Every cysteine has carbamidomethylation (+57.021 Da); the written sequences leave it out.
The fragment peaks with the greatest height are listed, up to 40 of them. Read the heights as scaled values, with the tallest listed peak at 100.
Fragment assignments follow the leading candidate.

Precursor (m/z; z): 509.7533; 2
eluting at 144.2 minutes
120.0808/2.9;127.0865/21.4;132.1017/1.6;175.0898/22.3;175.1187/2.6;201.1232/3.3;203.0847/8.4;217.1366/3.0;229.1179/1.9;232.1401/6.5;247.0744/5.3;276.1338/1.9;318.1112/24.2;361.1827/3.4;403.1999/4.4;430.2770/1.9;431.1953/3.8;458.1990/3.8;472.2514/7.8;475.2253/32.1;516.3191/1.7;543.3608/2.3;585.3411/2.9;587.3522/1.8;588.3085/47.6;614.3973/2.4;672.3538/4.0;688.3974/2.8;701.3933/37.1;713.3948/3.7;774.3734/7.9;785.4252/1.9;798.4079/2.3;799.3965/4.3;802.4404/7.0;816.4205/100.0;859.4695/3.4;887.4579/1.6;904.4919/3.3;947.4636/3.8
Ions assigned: {"175.1187": "y1", "232.1401": "y2", "361.1827": "y3", "475.2253": "y4", "588.3085": "y5", "701.3933": "y6", "816.4205": "y7", "947.4636": "y8", "203.0847": "b2", "318.1112": "b3", "431.1953": "b4", "458.1990": "y4-NH3", "798.4079": "y7-H2O", "799.3965": "y7-NH3", "175.0898": "a2", "403.1999": "a4", "201.1232": "DL-CO internal", "229.1179": "DL internal", "247.0744": "MD internal"}
Call: AMDLINEGR
Posterior probability: 0.99
PTMs: none
Elemental formula: C41H71N13O15S
Error: +0.7 ppm
Matched intensity: 78%
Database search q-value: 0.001
Source protein: Phosphoenolpyruvate carboxykinase [GTP] (pckG, A0A6N2S620)
Position in protein: 167-175
Protein's organism: Schaalia odontolytica
Residues the ladder does not order: none

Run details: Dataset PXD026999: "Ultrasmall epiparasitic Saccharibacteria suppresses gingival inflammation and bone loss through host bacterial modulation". The analysed material came from Schaalia odontolytica. Sample details: material: cell wall; medium: brain heart infusion (BHI) broth; time: 24 h growth; extract: mutanolysin-released cell wall proteins. Enzyme used for proteolysis: trypsin. What were the spectra measured on? Orbitrap Fusion.